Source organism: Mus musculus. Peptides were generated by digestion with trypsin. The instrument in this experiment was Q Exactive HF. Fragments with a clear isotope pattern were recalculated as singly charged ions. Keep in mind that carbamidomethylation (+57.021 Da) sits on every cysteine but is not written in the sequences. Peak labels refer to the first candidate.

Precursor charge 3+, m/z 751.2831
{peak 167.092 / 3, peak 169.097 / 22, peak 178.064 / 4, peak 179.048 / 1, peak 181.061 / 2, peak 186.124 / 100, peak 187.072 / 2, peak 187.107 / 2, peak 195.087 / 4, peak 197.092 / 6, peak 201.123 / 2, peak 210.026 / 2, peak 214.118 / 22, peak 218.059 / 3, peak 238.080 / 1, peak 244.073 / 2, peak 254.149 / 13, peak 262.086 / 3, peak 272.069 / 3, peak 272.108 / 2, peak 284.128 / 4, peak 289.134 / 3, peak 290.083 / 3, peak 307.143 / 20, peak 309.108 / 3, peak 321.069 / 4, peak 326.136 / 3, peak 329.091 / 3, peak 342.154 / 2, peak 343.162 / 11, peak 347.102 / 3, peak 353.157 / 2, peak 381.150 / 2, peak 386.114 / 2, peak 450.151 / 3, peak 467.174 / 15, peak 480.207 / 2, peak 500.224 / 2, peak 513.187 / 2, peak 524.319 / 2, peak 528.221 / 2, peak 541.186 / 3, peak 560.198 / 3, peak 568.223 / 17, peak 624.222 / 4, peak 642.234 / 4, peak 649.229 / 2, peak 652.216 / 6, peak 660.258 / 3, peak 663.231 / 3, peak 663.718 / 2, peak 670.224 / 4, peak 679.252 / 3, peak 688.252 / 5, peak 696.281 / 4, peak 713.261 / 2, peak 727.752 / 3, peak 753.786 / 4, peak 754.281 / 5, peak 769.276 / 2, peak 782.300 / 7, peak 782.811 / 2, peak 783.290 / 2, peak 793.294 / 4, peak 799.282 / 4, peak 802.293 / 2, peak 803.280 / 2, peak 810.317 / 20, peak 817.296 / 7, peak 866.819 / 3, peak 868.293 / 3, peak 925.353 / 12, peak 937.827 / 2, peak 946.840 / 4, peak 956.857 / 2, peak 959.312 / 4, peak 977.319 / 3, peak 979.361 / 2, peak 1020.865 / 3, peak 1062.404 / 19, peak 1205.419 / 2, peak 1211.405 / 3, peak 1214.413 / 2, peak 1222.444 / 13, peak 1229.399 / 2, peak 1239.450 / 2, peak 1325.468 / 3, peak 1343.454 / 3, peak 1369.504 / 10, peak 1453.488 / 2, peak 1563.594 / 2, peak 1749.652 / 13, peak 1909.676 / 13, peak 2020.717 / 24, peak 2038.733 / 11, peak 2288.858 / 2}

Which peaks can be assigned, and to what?
307.143 = y2+ +CK, 467.174 = y3+ +C, 568.223 = y4+ +T, 696.281 = y5+ +Q, 810.317 = y6+ +N, 925.353 = y7+ +D, 1062.404 = y8+ +H, 1222.444 = y9+ +C, 1369.504 = y10+ +F, 753.786 = y11++ +H, 1563.594 = y12+ +G, 782.300 = y12++, 1749.652 = y14+ +GE, 1909.676 = y15+ +C, 2038.733 = y16+ +E, 214.118 = b2+ +NV, 343.162 = b3+ +E, 289.134 = y2-H2O+, 450.151 = y3-NH3+, 679.252 = y5-NH3+, 793.294 = y6-NH3+, 1205.419 = y9-NH3+, 866.819 = y14-NH3++, 946.840 = y15-NH3++, 2020.717 = y16-H2O+, 197.092 = b2-NH3+, 326.136 = b3-NH3+, 713.261 = b12-NH3++, 186.124 = a2+, 167.092 = int GH-CO, 187.072 = int GE, 195.087 = int GH, 218.059 = int CG, 244.073 = int TC-H2O, 262.086 = int TC, 272.069 = int EC-H2O, 290.083 = int EC, 321.069 = int CC, 329.091 = int ECG-H2O, 342.154 = int GHF, 347.102 = int ECG, 381.150 = int GEGH, 754.281 = y11++ M+1

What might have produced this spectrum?
NVECGEGHFCHDNQTCCK, very high

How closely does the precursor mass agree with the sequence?
The error is -1.1 ppm, given a calculated m/z of 751.2839.

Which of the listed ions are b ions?
b2 and b3.

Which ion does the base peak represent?
Ion: a2+. m/z: 186.124. Corresponds to the first 2 residues (NV), charge 1+, minus CO.